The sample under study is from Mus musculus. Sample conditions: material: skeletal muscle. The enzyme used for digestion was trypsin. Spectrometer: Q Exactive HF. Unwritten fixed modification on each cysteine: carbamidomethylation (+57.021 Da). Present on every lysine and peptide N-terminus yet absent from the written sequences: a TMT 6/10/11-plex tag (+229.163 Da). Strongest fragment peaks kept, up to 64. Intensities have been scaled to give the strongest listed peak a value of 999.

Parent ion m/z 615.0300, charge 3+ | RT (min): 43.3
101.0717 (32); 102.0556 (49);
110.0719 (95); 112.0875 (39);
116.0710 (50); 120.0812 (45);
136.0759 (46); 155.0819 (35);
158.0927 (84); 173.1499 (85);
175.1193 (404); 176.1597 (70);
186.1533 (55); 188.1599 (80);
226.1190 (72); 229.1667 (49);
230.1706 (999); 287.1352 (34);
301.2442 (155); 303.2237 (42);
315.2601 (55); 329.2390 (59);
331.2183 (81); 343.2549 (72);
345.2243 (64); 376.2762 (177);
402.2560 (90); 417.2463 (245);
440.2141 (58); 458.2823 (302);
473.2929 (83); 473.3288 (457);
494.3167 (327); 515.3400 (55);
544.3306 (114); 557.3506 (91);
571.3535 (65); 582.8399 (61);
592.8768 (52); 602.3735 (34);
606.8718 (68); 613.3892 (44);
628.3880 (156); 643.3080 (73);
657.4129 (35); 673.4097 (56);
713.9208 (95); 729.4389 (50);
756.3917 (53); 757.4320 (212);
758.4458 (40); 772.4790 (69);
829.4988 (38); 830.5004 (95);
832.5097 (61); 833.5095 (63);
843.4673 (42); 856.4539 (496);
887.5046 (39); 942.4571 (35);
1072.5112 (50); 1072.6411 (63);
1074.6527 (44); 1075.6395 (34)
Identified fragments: [(102.06, "E immonium"), (112.09, "R-NH3 immonium"), (158.09, "y1-NH3"), (175.12, "y1"), (226.12, "int. PGA"), (230.17, "cleaved tag"), (287.14, "y2-NH3"), (303.22, "a1"), (331.22, "b1"), (402.26, "b2"), (417.25, "y3"), (440.21, "int. PGAVD"), (494.32, "b5(2+)"), (515.34, "b3"), (571.35, "b7(2+)"), (606.87, "b8(2+)"), (657.41, "int. ALKD"), (713.92, "b10(2+)"), (856.45, "y8")]
Peptide candidates:
#1 TALKDPGAVDLER 99%
Mods: only the fixed ones; Molecular formula: C75[13C]8H141N19[15N]2O25; Calculated mass: 1842.0617 Da; Precursor error: +3.5 ppm; Intensity explained: 47%; Cleavages seen: 8 of 12; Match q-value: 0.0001; Protein: MIF4G domain-containing protein (Mif4gd, Q3UBZ5); Order not shown by the fragments: K4-D5, P6-G7, V9-D10, L11-E12
Likely also present: LDVAEPK, 2+, precursor 615.38. Ions: y1 376.28, b2 458.28, y2 473.33, b3 557.35, y3 602.37, b4 628.39, y4 673.41, b5 757.43, y5 772.48, y6 887.50